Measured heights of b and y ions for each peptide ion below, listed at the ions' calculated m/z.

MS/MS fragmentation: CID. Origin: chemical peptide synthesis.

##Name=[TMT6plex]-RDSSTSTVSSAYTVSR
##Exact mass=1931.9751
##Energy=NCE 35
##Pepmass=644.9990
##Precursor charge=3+
(251.153 80) b2^2+
(262.151 20) y2
(294.669 20) b3^2+
(338.185 20) b4^2+
(361.219 50) y3
(388.709 30) b5^2+
(432.225 60) b6^2+
(462.267 190) y4
(482.749 350) b7^2+
(485.254 10) y9^2+
(501.298 60) b2
(532.283 550) b8^2+
(575.799 340) b9^2+
(588.330 30) b3
(619.315 220) b10^2+
(625.330 480) y5
(629.817 150) y12^2+
(654.833 190) b11^2+
(696.367 280) y6
(736.365 150) b12^2+
(776.410 20) b5
(783.400 420) y7
(786.889 130) b13^2+
(836.423 60) b14^2+
(863.442 30) b6
(870.432 1000) y8
(879.939 100) b15^2+
(964.490 90) b7
(969.500 150) y9
(1063.558 50) b8
(1070.548 40) y10
(1150.590 10) b9
(1157.580 30) y11
(1258.627 10) y12
(1432.691 40) y14

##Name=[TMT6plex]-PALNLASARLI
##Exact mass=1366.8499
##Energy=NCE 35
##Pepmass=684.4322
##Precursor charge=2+
(245.186 20) y2
(315.700 100) y6^2+
(372.242 10) y7^2+
(398.260 180) b2
(401.287 70) y3
(429.264 50) y8^2+
(472.324 60) y4
(485.806 20) y9^2+
(511.344 230) b3
(521.324 30) y10^2+
(559.356 100) y5
(562.343 1000) b9^2+
(618.885 380) b10^2+
(625.387 340) b4
(630.393 210) y6
(738.471 230) b5
(743.477 120) y7
(809.508 300) b6
(857.520 270) y8
(896.540 140) b7
(967.577 130) b8
(970.604 180) y9
(1041.641 100) y10
(1123.678 10) b9

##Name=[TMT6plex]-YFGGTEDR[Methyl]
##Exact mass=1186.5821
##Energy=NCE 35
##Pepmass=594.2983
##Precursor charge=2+
(189.135 370) y1
(304.162 630) y2
(393.234 300) b1
(433.204 30) y3
(534.252 20) y4
(540.302 230) b2
(597.323 50) b3
(648.295 190) y6
(654.345 90) b4
(755.393 160) b5
(795.363 420) y7
(884.435 890) b6
(999.462 1000) b7